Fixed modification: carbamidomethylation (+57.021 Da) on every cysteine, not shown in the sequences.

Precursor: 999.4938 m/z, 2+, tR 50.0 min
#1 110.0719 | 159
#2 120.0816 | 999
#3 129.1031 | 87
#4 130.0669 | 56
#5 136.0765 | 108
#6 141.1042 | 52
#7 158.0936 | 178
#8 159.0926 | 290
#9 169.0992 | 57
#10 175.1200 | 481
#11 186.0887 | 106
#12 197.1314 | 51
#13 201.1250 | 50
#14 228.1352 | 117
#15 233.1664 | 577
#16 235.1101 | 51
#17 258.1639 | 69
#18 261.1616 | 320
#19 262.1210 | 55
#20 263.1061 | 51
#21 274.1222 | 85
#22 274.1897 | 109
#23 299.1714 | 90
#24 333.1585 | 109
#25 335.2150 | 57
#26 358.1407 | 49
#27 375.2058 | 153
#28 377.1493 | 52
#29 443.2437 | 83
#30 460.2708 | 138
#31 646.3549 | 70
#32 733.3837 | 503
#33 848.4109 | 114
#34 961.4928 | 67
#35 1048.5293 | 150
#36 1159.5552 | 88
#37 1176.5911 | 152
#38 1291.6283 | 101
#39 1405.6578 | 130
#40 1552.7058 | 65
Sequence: FLNAFNDQSLDSWWVR (confidence 0.99)
Monoisotopic mass: 1996.9432 Da
Error: +15.0 ppm
Share of listed intensity explained: 86%
Bond coverage: 13 of 15
Precursor neutral mass: 1996.973 Da
Order not fixed by the main ion series: F1-L2, A4-F5
Annotated peaks: 175.1200 = y1, 274.1897 = y2, 460.2708 = y3, 646.3549 = y4, 733.3837 = y5, 848.4109 = y6, 961.4928 = y7, 1048.5293 = y8, 1176.5911 = y9, 1291.6283 = y10, 1405.6578 = y11, 261.1616 = b2, 375.2058 = b3, 158.0936 = y1-NH3, 443.2437 = y3-NH3, 1159.5552 = y9-NH3, 233.1664 = a2, 186.0887 = int. NA, 201.1250 = int. SL, 228.1352 = int. LN, 262.1210 = int. FN, 274.1222 = int. SW, 299.1714 = int. LNA, 333.1585 = int. NAF, 358.1407 = int. NDQ, 377.1493 = int. FND, 120.0816 = F immonium, 159.0926 = W immonium

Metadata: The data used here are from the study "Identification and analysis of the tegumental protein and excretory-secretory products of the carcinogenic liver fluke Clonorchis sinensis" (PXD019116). The study covers Rattus norvegicus and Clonorchis sinensis. Sample details: time: adult stage. The sample was digested using trypsin. Instrument: LTQ Orbitrap Elite.